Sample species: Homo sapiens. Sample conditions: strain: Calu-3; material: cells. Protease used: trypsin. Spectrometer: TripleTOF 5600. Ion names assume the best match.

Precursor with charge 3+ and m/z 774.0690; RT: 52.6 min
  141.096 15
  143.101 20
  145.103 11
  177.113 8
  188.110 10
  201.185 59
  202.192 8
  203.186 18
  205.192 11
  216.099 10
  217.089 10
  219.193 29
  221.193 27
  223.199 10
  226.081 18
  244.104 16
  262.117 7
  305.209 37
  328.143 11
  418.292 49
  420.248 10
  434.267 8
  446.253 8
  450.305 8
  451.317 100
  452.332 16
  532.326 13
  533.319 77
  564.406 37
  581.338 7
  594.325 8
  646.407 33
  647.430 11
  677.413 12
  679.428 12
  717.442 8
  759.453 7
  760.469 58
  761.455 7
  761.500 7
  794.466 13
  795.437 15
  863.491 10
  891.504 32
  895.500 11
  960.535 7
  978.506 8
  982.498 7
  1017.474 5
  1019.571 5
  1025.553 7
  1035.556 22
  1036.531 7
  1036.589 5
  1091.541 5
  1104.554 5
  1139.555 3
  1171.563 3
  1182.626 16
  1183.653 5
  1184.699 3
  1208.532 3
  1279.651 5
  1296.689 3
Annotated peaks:
451.317 y1
564.406 y2
679.428 y3
794.466 y4
895.500 y5
418.292 b1
533.319 b2
646.407 b3
891.504 b5
978.506 b6
1035.556 b7
1182.626 b8
1279.651 b9-NH3
863.491 a5
262.117 int(FN)
ID: [+304.2054]-IDINMSGFNETDDLK[+304.2054]
Confidence in the match: 99%
Competing matches: nothing close
Modified residues: an iTRAQ 8-plex tag on the N-terminus and an iTRAQ 8-plex tag on K15; Molecular formula: C86[13C]14H162N24[15N]2O34S; Mass error: -1.1 ppm; Share of listed intensity explained: 42%; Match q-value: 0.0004; Protein: Plastin-3 (PLS3, P13797); Protein positions: 321-335; Residues the ladder does not order: N4-M5, N9-E10